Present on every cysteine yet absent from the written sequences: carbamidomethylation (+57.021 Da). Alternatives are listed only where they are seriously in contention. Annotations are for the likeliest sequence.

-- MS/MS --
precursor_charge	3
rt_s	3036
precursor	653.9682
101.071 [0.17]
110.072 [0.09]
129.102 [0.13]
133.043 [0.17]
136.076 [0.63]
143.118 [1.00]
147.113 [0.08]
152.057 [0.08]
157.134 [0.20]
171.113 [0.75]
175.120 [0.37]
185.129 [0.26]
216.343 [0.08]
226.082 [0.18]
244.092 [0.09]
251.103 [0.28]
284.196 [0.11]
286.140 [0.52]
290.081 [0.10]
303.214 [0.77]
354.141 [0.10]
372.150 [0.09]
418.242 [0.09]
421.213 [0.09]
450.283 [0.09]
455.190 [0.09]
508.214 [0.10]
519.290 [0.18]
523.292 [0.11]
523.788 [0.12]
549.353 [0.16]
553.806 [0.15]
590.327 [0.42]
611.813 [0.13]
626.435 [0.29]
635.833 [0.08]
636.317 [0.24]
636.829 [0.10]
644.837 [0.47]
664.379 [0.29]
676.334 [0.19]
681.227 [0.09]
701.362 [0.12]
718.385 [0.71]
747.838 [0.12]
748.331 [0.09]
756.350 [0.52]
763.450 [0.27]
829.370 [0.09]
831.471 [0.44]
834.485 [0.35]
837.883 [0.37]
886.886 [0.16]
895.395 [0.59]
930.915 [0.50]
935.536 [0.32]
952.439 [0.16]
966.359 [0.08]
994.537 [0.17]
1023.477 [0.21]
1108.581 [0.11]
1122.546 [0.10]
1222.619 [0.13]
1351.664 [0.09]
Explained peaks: 101.071 Imm-Q, 133.043 Imm-C(cam), 136.076 Imm-Y, 143.118 a2, 171.113 b2, 175.120 y1, 226.082 internal EN-H2O, 244.092 internal EN, 286.140 b3, 290.081 internal CE, 303.214 y2, 418.242 y3, 519.290 y4, 590.327 y5, 611.813 y10(2+), 676.334 y11(2+), 701.362 y6-NH3, 718.385 y6, 747.838 y12-NH3(2+), 756.350 y12(2+), 829.370 y13-NH3(2+), 831.471 y7, 837.883 y13(2+), 886.886 y14-NH3(2+), 895.395 y14(2+), 930.915 y15(2+), 966.359 b8, 994.537 y8, 1108.581 y9, 1222.619 y10, 1351.664 y11
Putative IDs:
- VADYCENNYIQATDKR (secure, 99%)
Modifications: only the fixed ones
Chemical formula: C82H126N24O30S
Calculated monoisotopic mass: 1958.8792 Da
Cleavages seen: 15 of 15
Species: Mus musculus
Neutral mass: 1958.883 Da
Further peaks fit a co-eluting peptide: AIVAGDQNVEYK (2+), giving 147.113 y1, 185.129 b2, 284.196 b3, 952.439 y8, 1023.477 y9, 1122.546 y10

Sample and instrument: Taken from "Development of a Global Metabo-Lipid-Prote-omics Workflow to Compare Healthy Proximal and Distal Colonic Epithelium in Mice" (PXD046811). The sample comes from Mus musculus. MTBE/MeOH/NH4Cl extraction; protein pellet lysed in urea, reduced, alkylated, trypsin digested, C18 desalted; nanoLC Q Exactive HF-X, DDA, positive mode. The sample: genotype: wild type; health: healthy. Peptides were produced with trypsin as the protease. Instrument used: Q Exactive HF-X. Fragmentation used: HCD.